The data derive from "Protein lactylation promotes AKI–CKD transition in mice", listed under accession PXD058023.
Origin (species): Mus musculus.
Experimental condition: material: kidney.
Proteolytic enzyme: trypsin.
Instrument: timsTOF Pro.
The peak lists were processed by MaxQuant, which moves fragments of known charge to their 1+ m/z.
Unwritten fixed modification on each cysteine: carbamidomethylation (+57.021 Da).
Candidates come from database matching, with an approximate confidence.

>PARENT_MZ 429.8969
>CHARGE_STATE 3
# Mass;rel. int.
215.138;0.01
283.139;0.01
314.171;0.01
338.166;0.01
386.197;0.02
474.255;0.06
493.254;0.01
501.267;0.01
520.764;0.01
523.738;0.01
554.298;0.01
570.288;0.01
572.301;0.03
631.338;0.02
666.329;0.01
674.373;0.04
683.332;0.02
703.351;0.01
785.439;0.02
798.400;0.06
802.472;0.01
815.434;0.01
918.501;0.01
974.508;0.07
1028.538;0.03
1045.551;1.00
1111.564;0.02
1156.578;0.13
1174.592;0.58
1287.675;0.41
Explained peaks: y4 474.255 | y5 +K(+72.02) 674.373 | y6 +K 802.472 | y8 +GD 974.508 | y9 +A 1045.551 | y10 +E 1174.592 | b3 +LEA 314.171 | b9 2+ 520.764 | y6-NH3 785.439 | y10-H2O 1156.578 | a2 215.138 | prec 1287.675 | int GDKK(+72.02) 501.267
First choice: LEAGDKK(+72.02)PETK (90%)
Chemical formula: C55H94N14O21
Monoisotopic mass: 1286.6718 Da
Cleavages seen: 7 of 10
Protein match: NADH dehydrogenase [ubiquinone] iron-sulfur protein 3, mitochondrial (Ndufs3, Q9DCT2)
Residues: 253-263
Species: Mus musculus
Observed mass: 1286.669 Da
Order not fixed by the main ion series: G4-D5, P8-E9, T10-K11